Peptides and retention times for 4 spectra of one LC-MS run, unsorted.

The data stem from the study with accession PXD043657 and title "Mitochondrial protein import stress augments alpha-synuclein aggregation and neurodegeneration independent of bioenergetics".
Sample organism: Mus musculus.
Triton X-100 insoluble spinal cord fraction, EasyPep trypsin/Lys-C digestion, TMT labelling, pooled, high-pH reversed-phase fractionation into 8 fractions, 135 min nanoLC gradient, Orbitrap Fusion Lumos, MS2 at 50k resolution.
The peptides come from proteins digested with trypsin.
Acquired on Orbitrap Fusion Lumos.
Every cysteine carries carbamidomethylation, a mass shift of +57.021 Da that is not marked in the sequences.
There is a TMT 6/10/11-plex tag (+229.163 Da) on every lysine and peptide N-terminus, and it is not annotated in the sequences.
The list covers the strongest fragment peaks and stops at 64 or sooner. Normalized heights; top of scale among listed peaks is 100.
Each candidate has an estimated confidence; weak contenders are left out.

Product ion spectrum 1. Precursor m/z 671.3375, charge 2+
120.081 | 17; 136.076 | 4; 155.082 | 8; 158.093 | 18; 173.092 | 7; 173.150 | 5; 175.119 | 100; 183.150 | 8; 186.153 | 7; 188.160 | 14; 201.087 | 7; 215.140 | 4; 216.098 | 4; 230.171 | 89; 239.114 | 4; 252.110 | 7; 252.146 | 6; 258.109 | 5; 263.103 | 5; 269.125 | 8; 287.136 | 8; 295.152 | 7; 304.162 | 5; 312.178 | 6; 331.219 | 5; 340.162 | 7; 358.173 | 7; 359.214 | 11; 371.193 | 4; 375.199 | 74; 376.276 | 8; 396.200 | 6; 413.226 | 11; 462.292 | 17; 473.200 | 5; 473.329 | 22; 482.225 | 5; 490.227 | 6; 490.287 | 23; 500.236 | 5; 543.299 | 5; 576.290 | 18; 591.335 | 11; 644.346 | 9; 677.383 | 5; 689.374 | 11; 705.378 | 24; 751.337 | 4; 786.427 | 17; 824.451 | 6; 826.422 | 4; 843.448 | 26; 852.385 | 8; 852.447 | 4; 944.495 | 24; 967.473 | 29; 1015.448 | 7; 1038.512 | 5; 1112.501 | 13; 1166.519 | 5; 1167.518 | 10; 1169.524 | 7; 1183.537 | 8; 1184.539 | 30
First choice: PYTNFDAER
Match confidence: near certain, 99%
Annotation: 175.119 y(1); 230.171 whole tag; 375.199 y(3); 967.473 b(6); 705.378 b(4); 490.287 b(2); 158.093 y(1)-NH3; 462.292 a(2); 120.081 imm F; 591.335 b(3); 287.136 y(2)-NH3; 852.385 y(7); 201.087 internal AE; 173.092 internal AE-CO; 358.173 y(3)-NH3; 1015.448 y(8); 490.227 y(4); 824.451 a(5); 1038.512 b(7); 304.162 y(2); 473.200 y(4)-NH3; 263.103 internal FD; 677.383 a(4); 216.098 internal TN; 751.337 y(6); 852.447 b(5); 136.076 imm Y
RT: 61.5 min

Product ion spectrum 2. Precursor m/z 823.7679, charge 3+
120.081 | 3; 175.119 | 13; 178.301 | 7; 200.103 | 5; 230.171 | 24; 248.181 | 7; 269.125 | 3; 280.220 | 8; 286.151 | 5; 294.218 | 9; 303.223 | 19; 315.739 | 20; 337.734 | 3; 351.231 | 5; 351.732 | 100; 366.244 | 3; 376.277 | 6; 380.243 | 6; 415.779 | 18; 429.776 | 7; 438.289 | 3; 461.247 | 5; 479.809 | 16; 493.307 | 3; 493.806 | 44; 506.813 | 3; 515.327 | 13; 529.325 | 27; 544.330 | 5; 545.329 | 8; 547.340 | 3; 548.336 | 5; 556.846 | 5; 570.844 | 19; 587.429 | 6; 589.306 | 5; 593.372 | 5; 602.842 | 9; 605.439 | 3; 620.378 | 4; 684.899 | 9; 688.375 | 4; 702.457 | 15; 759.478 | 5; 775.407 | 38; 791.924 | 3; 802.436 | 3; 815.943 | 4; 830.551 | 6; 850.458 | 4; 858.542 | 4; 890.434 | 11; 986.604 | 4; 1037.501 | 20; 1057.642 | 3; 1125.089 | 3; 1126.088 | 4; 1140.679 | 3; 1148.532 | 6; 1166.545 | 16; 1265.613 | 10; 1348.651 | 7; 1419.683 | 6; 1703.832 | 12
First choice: KN(+0.98)GVQAM(+15.99)VEFDSVQSAQR
Match confidence: near certain, 99%
Annotation: 351.732 b(2)++; 493.806 b(5)++; 775.407 y(7); 529.325 b(6)++; 230.171 whole tag; 1037.501 y(9); 1166.545 y(10); 702.457 b(2); 175.119 y(1); 1703.832 y(16)-CH4SO; 890.434 y(8); 1265.613 y(11); 602.842 b(7)++; 294.218 b(1)++; 1348.651 y(12)-CH4SO; 429.776 b(4)++; 1148.532 y(10)-H2O; 380.243 b(3)++; 587.429 b(1); 1419.683 y(13)-CH4SO; 830.551 a(4); 759.478 b(3); 286.151 y(2)-NH3; 589.306 y(5); 461.247 y(4); 200.103 internal QA; 986.604 b(5); 688.375 y(6); 858.542 b(4); 120.081 imm F; 1057.642 b(6); 1140.679 b(7)-CH4SO; 802.436 parent-CH4SO+++
RT: 77.8 min

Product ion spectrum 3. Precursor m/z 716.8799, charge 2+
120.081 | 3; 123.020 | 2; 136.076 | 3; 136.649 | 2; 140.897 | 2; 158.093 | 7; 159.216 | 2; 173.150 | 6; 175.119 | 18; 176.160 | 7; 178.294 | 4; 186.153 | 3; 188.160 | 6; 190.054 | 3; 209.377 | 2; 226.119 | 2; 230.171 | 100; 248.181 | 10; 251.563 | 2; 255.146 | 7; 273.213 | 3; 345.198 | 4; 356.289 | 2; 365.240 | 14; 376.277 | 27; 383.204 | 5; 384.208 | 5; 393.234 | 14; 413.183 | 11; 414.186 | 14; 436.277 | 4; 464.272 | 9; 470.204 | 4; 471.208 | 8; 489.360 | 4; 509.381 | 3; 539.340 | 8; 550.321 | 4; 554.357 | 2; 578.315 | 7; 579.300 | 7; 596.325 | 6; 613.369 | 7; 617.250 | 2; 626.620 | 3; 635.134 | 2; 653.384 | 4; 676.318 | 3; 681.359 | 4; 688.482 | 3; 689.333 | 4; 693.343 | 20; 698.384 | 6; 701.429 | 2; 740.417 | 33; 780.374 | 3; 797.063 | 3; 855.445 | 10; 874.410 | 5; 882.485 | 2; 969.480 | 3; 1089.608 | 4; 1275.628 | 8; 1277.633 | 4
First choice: YANN(+0.98)SNYK
Match confidence: near certain, 99%
Annotation: 230.171 whole tag; 740.417 y(4); 376.277 y(1); 693.343 b(4); 365.240 a(1); 393.234 b(1); 855.445 y(5); 464.272 b(2); 539.340 y(2); 578.315 b(3); 653.384 y(3); 436.277 a(2); 550.321 a(3); 136.076 imm Y; 780.374 b(5); 676.318 b(4)-NH3; 969.480 y(6)
RT: 46.0 min

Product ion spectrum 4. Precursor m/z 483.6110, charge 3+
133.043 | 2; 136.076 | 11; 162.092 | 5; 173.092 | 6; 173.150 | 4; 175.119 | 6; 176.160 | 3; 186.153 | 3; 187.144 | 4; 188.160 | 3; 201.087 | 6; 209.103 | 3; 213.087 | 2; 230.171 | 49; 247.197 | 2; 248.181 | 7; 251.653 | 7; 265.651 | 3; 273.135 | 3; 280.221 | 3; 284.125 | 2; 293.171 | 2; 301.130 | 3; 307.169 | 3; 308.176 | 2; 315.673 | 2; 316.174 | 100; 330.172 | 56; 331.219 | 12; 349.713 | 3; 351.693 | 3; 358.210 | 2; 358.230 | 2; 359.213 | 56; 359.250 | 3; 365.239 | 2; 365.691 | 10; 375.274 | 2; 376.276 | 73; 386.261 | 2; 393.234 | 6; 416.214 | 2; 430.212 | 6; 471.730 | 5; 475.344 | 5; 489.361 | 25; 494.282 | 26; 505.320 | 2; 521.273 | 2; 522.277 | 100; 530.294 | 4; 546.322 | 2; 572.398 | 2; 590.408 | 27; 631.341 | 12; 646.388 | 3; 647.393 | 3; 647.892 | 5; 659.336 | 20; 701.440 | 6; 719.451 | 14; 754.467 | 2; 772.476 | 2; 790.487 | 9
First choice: EYHAETIK
Match confidence: near certain, 99%
Annotation: 522.277 b(2); 376.276 y(1); 330.172 b(3)++; 359.213 b(1); 230.171 whole tag; 590.408 y(3); 494.282 a(2); 489.361 y(2); 659.336 b(3); 719.451 y(4); 331.219 a(1); 631.341 a(3); 136.076 imm Y; 365.691 b(4)++; 790.487 y(5); 701.440 y(4)-H2O; 430.212 b(5)++; 173.092 internal AE-CO; 201.087 internal AE; 471.730 b(6)-H2O++; 273.135 internal YH-CO; 359.250 y(1)-NH3; 301.130 internal YH; 209.103 internal HA; 772.476 y(5)-H2O; 572.398 y(3)-H2O
RT: 46.1 min